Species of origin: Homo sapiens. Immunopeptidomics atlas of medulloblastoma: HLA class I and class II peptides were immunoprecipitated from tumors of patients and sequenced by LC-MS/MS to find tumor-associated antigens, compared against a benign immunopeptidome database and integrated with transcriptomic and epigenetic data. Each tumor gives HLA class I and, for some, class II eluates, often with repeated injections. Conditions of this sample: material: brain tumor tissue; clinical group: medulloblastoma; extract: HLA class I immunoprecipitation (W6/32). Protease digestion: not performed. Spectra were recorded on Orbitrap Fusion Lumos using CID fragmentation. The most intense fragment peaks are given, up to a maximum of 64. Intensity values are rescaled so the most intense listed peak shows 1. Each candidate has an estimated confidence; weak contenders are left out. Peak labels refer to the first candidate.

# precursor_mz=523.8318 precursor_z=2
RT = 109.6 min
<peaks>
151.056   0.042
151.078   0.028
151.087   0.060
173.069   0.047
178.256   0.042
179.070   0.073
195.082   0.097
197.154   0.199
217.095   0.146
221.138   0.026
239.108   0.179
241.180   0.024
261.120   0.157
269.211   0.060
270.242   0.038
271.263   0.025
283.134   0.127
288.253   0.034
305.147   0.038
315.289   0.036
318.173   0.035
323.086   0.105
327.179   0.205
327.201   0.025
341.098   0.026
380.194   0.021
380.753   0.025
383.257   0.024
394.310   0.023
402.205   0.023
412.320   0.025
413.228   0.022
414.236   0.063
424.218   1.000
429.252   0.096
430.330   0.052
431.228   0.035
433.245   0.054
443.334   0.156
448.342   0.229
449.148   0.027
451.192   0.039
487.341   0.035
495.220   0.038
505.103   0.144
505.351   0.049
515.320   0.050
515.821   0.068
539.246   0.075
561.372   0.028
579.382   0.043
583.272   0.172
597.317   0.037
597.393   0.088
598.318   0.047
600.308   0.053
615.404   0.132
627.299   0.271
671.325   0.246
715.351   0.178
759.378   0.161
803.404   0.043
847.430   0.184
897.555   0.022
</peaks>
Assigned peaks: none
Likeliest peptide: unidentified
Precursor neutral mass: 1045.649 Da